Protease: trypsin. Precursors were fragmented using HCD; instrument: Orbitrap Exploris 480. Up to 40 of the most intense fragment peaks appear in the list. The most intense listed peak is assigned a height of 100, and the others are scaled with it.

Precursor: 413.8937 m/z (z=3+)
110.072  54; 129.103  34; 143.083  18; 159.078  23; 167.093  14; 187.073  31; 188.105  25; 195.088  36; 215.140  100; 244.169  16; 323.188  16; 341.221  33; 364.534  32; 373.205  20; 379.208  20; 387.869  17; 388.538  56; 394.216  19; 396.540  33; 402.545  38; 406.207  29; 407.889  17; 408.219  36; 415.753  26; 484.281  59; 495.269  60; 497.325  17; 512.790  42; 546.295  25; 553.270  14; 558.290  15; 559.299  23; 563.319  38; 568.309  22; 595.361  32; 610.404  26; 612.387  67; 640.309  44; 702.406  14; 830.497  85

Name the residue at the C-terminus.
K, lysine.

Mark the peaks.
y2+ +PK 244.17
y3+ +P 341.22
y4+ +R 497.33
y5+ +I 610.40
y7+ +GY 830.50
y7++ 415.75
y8++ +H 484.28
y8+++ 323.19
y9++ +G 512.79
y10++ +T 563.32
y1-H2O+ 129.10
a2+ 188.11
prec-H2O+++ 407.89
prec-NH3+++ 408.22
imm(H) 110.07

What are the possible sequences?
NTGHGYIRPPK [high]